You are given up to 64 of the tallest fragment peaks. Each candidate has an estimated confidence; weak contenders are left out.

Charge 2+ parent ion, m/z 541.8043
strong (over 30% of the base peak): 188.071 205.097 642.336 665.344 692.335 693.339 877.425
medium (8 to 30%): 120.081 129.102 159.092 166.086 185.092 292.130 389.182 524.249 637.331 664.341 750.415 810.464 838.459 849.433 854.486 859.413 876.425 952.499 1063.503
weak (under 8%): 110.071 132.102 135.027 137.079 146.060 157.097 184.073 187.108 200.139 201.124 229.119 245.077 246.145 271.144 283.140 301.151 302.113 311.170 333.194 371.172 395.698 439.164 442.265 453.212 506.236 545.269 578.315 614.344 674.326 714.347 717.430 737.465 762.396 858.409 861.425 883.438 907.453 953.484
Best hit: DLHSAILKW, confident
Mods: none | Formula: C51H79N13O13 | Monoisotopic mass: 1081.5920 Da | Precursor mass error: +1.9 ppm | Intensity explained: 17% | Backbone bonds with an ion: 7 of 8 | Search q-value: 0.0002 | Protein match: Protein zyg-11 homolog B (ZYG11B, Q9C0D3) | Measured neutral mass: 1081.594 Da
Peak assignments:
y1: 205.10
W immonium: 159.09
b7: 750.42
b6: 637.33
y7: 854.49
b5: 524.25
y6: 717.43
a2: 201.12
b2: 229.12
b5-H2O: 506.24
y2: 333.19
b4: 453.21
H immonium: 110.07
Another precursor seems to contribute: RLWGEPVNL [z=2] - y1 132.10, y2 246.15, y4 442.27, b5 642.34, b7 838.46, b8 952.50

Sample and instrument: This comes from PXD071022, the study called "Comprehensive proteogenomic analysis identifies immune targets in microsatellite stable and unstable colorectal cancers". Sampled organism(s): Homo sapiens. No protease digestion was performed before the peptides were measured. MS/MS acquired on Orbitrap Ascend.